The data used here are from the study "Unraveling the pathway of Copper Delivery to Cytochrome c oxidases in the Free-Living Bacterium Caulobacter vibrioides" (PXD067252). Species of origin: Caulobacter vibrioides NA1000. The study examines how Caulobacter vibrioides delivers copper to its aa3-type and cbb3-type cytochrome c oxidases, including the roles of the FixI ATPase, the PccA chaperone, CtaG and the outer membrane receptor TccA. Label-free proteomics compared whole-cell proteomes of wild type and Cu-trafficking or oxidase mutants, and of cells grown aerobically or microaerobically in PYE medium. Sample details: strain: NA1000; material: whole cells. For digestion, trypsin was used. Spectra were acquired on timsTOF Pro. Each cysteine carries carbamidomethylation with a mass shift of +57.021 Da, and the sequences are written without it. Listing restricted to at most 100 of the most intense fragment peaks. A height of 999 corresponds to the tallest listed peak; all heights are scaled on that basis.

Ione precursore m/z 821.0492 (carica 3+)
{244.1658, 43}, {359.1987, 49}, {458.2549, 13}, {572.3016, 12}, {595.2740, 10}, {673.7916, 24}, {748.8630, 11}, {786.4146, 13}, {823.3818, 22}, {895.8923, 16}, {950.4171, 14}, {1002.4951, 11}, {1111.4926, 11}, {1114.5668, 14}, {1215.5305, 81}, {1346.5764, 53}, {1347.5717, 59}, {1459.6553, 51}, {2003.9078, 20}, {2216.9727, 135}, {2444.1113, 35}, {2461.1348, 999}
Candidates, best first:
* TREGNDLYHEMIESNVNVDPK via the M+1 peak | 0.50
* TREGNDLYHEMIESN[Deamidated]VNVDPK | 0.30
* anything else | 0.20
A deamidated peptide is hard to tell from a heavier isotope of the unmodified one.
Organism: Caulobacter vibrioides
Annotated peaks (best match): y2 244.1658 | y4 458.2549 | y5 572.3016 | b11^2 673.7916 | y10 1114.5668 | b10 1215.5305 | b11 1346.5764 | b11 isotope 1347.5717 | b12 1459.6553 | b19 2216.9727